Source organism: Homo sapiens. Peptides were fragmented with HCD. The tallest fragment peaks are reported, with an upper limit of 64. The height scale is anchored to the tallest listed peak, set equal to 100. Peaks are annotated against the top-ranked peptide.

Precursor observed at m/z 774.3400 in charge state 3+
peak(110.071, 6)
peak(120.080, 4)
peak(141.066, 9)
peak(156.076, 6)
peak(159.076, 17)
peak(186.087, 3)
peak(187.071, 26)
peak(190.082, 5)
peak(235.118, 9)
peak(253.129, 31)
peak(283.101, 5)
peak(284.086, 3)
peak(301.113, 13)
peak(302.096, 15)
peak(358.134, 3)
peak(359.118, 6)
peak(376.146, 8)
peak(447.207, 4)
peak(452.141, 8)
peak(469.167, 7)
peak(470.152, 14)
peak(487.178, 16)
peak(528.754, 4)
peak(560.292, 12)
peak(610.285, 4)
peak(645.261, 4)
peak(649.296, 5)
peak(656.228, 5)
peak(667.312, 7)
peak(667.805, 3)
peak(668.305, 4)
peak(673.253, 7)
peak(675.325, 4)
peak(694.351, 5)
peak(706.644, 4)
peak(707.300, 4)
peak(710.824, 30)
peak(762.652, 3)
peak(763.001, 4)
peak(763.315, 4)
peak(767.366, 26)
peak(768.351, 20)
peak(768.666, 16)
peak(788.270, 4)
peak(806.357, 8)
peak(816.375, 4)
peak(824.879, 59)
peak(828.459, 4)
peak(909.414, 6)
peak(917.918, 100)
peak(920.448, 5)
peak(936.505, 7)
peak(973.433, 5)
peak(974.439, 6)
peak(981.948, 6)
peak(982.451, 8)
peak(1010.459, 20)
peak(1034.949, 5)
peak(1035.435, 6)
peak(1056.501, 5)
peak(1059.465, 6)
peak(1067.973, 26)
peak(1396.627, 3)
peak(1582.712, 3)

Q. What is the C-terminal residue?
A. H, histidine.

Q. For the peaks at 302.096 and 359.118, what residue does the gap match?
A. Gap of 57.022 observed, consistent with residue mass 57.021 for glycine (G).

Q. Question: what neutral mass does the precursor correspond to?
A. With 1.00728 as the proton mass, (m/z − 1.00728) × 3 = 2319.998 Da.

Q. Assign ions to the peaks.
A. y1 +H 156.08, y2 +P 253.13, y4 +GH 447.21, y5 +L 560.29, y6 +D 675.33, y7 +M 806.36, y9 +HL 1056.50, y9++ 528.75, y10++ +Y 610.29, y11++ +N 667.31, y12++ +S 710.82, y13++ +L 767.37, y14++ +D 824.88, y15++ +W 917.92, y16++ +Q 981.95, y17++ +G 1010.46, y18++ +D 1067.97, b2 +GE 187.07, b3 +D 302.10, b4 +G 359.12, b5 +Q 487.18, b6 +W 673.25, b18++ 1034.95, y2-H2O 235.12, y15-NH3++ 909.41, y16-NH3++ 973.43, y18-NH3++ 1059.47, b3-H2O 284.09, b5-H2O 469.17, b5-NH3 470.15, b6-NH3 656.23, a2 159.08, a6 645.26, precursor-NH3+++ 768.67, GQ internal 186.09, DGQ internal 301.11, imm(H) 110.07, y16++ 13C 982.45

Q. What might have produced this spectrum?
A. GEDGQWDLSNYHLMDLGHPH
Match probability: 99%

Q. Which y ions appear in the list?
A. y1, y2, y4, y5, y6, y7, y9, y10, y11, y12, y13, y14, y15, y16, y17 and y18.

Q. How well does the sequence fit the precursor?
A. m/z calculated: 774.3395. Resulting error: +0.6 ppm.

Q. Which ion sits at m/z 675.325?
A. That's y6 at m/z 675.325, in other words the last 6 residues (DLGHPH), charge 1+.